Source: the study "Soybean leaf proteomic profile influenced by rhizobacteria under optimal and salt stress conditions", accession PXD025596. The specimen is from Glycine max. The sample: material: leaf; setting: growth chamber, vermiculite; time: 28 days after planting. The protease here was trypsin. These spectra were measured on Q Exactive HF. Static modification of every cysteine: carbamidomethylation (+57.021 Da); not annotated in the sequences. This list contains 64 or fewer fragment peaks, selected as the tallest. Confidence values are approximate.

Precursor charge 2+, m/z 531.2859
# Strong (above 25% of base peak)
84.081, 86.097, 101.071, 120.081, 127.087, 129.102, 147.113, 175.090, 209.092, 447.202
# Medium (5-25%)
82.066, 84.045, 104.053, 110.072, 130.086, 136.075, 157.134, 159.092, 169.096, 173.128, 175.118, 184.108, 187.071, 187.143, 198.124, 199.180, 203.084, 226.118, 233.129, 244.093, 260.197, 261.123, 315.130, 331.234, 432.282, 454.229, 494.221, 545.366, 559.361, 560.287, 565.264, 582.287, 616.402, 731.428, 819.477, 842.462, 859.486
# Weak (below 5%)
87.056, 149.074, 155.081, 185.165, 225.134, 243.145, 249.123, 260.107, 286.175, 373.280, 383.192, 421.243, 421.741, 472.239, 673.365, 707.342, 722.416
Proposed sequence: AMQDALTAIK (99%)
Modified residues: none | Chemical formula: C45H80N12O15S | Theoretical neutral mass: 1060.5587 Da | Error: -1.3 ppm | Cleavages seen: 8 of 9 | Neutral mass: 1060.557 Da | Order not shown by the fragments: A1-M2
Peak assignments: 147.113 = y1, 260.197 = y2, 331.234 = y3, 432.282 = y4, 545.366 = y5, 616.402 = y6, 731.428 = y7, 859.486 = y8, 203.084 = b2, 129.102 = y1-H2O, 130.086 = y1-NH3, 842.462 = y8-NH3, 421.243 = y8-H2O^2, 175.090 = a2, 286.175 = internal ALT, 315.130 = internal QDA, 84.045 = Q-NH3 immonium, 84.081 = K-NH3 immonium, 86.097 = L/I immonium, 101.071 = Q immonium, 104.053 = M immonium, 421.741 = y8-H2O^2 iso1